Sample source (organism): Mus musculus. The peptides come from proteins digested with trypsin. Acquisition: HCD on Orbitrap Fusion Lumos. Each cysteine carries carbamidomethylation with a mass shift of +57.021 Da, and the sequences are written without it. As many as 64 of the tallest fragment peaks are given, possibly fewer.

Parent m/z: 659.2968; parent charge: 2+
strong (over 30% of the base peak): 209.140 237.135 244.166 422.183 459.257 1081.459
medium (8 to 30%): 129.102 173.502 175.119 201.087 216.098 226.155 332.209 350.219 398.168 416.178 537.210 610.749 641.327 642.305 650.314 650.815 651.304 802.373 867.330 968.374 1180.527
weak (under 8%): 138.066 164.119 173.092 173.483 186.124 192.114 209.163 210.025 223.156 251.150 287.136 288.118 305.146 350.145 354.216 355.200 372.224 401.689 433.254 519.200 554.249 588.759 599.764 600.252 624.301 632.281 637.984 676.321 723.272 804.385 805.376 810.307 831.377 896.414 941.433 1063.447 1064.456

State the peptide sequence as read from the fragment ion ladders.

The precursor, m/z 659.2968 with charge state 2+, has neutral mass 1316.579 Da.

With water plus a proton (19.018) as the starting point, the y ladder from the C-terminus reads:
y1 175.119: +156.101 = R
y3 422.183: +247.064 = possibly C(+57.02) + S (order not shown)
y4 537.210: +115.027 = a gap consistent with D
y? 723.272: +186.062 = possibly W, or A + D, or E + G (order not shown)
y? 810.307: +87.035 = S
y? 867.330: +57.023 = G
y? 968.374: +101.044 = T
y? 1081.459: +113.085 = L/I
y? 1180.527: +99.068 = V
Difference between MH+ and the last y ion: 137.06 = H

The b-ion series, read from the N-terminus, with a start of 1.007 (one proton):
b2 237.135: +236.128 = possibly H + V (order not shown)
b3 350.219: +113.084 = L/I
b? 896.414: +546.195 = residues left unassigned
MH+ less water exceeds the last b ion by 403.16, corresponding to residues left unassigned

Partial sequence: HVLTGS{186.062}{115.027}{247.064}R. Each L may be isoleucine.

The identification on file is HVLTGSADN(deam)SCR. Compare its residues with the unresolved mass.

AD weighs 186.064, for the gap of 186.062.
N(deam) weighs 115.027, for the gap of 115.027.
SC(cam) weighs 247.063, for the gap of 247.064.
The whole peptide comes to 1316.578 Da, against 1316.579 measured.

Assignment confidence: almost certain
Fragment annotation: 175.119 is y1 +R, 422.183 is y3 +SC, 537.210 is y4 +N(deam), 723.272 is y6 +AD, 810.307 is y7 +S, 867.330 is y8 +G, 968.374 is y9 +T, 1081.459 is y10 +L, 1180.527 is y11 +V, 237.135 is b2 +HV, 350.219 is b3 +L, 896.414 is b9, 519.200 is y4-H2O, 1063.447 is y10-H2O, 332.209 is b3-H2O, 433.254 is b4-H2O, 209.140 is a2, 216.098 is internal GSA, 1064.456 is y10-H2O iso1